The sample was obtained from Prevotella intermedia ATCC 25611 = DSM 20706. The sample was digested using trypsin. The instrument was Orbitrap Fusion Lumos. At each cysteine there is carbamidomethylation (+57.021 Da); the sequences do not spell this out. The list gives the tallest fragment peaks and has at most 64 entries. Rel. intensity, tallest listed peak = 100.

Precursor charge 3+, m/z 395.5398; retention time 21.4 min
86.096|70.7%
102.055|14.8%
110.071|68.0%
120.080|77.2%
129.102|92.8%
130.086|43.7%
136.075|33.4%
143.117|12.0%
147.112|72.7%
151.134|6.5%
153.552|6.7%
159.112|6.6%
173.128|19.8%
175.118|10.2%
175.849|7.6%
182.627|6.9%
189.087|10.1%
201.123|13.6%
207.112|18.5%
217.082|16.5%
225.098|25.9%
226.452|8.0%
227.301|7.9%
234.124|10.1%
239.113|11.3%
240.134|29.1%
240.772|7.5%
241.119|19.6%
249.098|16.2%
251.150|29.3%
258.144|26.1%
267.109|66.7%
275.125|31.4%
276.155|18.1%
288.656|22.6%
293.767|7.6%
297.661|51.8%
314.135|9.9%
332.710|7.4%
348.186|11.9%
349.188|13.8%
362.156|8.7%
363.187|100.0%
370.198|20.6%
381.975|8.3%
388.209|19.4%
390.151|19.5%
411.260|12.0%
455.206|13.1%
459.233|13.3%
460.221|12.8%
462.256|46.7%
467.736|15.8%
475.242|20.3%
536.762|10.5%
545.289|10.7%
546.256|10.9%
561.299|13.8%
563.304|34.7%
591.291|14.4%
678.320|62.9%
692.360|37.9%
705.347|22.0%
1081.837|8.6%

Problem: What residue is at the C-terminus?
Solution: K = lysine.

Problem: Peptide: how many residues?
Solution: It has 10 residues.

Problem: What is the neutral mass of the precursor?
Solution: 1183.598 Da = 3 × (m/z − 1.00728).

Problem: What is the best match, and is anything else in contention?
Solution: LHHSFTVSEK (99%)

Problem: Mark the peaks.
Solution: 86.096 (immonium L/I) | 102.055 (immonium E) | 110.071 (immonium H) | 120.080 (immonium F) | 129.102 (y1-H2O) | 130.086 (y1-NH3) | 147.112 (y1) | 173.128 (internal TV-CO) | 189.087 (internal SE-CO) | 201.123 (internal TV) | 217.082 (internal SE) | 225.098 (internal HS) | 251.150 (b2) | 258.144 (y2-H2O) | 275.125 (internal HH) | 276.155 (y2) | 362.156 (internal HHS) | 363.187 (y3) | 370.198 (b3-H2O) | 388.209 (b3) | 462.256 (y4) | 467.736 (y8(2+)) | 475.242 (b4) | 545.289 (y5-H2O) | 563.304 (y5) | 692.360 (y6-H2O) | 705.347 (b6-H2O)